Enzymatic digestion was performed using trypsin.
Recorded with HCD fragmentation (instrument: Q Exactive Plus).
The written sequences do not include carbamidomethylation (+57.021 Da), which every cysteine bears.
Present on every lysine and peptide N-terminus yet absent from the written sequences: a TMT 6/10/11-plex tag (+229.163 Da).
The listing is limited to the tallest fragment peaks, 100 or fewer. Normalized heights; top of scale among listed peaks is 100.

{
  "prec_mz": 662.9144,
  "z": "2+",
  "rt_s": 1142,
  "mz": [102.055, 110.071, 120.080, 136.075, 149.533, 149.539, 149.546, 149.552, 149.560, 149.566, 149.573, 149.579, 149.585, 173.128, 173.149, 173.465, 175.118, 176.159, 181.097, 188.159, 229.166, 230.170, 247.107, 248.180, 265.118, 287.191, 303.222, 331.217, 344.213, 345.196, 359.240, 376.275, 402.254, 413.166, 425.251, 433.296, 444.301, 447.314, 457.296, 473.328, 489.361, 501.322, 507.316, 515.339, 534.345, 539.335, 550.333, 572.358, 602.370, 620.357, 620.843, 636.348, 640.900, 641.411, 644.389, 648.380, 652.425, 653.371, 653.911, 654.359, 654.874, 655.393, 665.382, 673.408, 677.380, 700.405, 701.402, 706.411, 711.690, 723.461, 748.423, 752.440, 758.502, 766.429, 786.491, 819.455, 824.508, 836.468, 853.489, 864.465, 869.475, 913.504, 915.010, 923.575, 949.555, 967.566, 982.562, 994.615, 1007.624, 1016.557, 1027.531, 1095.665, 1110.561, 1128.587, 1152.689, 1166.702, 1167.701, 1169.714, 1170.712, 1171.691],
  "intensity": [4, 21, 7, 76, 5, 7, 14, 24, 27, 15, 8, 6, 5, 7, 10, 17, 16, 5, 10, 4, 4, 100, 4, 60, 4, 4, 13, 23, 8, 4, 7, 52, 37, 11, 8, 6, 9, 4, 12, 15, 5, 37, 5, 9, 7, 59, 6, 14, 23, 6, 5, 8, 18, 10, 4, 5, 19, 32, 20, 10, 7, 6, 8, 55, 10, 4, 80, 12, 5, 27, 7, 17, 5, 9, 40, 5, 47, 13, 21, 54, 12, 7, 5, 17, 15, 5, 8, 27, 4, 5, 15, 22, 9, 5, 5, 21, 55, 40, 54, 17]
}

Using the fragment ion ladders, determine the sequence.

The neutral mass of the precursor (m/z 662.9144, 2+) is 1323.814 Da.

y ladder, read from the C-terminal end, beginning with water plus a proton (19.018):
y1 376.275: +357.257 = K(+229.16)
y2 539.335: +163.060 = Y
y3 652.425: +113.090 = L/I
y4 723.461: +71.036 = A
y5 824.508: +101.047 = T
y6 923.575: +99.067 = V
y7 994.615: +71.040 = A
Remaining mass between the last y ion and MH+: 330.21 = T with the terminal +229.16

With a proton (1.007) as the starting point, the b ladder from the N-terminus reads:
b1 331.217: +330.210 = T with the terminal +229.16
b2 402.254: +71.037 = A
b3 501.322: +99.068 = V
b4 602.370: +101.048 = T
b5 673.408: +71.038 = A
b6 786.491: +113.083 = L/I
b7 949.555: +163.064 = Y
The last b ion falls 357.26 short of MH+ minus water, which corresponds to K(+229.16)

Spectrum assigned to TAVTAIYK (calc. 1323.817 Da). The mass differences alone cannot distinguish L from I.

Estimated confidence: 99%
Assigned peaks: 230.170 = cleaved tag, 136.075 = imm(Y), 539.335 = y2, 673.408 = b5, 376.275 = y1, 824.508 = y5, 786.491 = b6, 402.254 = b2, 501.322 = b3, 994.615 = y7, 723.461 = y4, 331.217 = b1, 602.370 = b4, 653.911 = p-18^2, 652.425 = y3, 923.575 = y6, 473.328 = a3, 949.555 = b7, 303.222 = a1, 655.393 = b5-18